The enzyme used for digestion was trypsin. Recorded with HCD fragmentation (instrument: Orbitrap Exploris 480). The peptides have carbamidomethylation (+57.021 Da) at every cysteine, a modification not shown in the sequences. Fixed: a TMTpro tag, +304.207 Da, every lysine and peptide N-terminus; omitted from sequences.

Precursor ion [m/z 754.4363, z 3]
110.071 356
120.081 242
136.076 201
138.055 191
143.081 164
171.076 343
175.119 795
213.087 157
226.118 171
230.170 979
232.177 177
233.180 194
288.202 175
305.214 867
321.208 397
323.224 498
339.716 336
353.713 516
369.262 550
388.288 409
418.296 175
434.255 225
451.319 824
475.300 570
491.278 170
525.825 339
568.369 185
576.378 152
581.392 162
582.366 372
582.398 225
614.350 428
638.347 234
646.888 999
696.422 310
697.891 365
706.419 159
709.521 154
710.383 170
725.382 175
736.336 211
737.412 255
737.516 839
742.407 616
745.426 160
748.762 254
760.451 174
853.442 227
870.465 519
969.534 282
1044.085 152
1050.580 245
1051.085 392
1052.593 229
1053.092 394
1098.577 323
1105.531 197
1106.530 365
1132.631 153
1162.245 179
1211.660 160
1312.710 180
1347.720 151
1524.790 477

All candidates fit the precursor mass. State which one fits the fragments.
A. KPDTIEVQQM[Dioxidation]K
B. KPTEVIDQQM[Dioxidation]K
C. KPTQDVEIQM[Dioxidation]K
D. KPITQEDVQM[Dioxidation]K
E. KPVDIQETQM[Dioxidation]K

(A)
Ion matches (b and y): 17 for A, 11 for B, 7 for C, 7 for D and 7 for E.

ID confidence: 90%
Peak labels: b6++ at 646.888, cleaved tag at 305.214, b1+ at 737.516, y1+ at 451.319, y3+ at 742.407, b3++ at 475.300, b1++ at 369.262, y4+ at 870.465, y10+ at 1524.790, y2+ at 614.350, b5++ at 582.366, b4++ at 525.825, y6+ at 1098.577, b7++ at 696.422, y5+ at 969.534, precursor-NH3+++ at 748.762, y4-NH3+ at 853.442, y8+ at 1312.710, y3-NH3+ at 725.382, b8++ at 760.451, y7+ at 1211.660, int PD at 213.087, a1+ at 709.521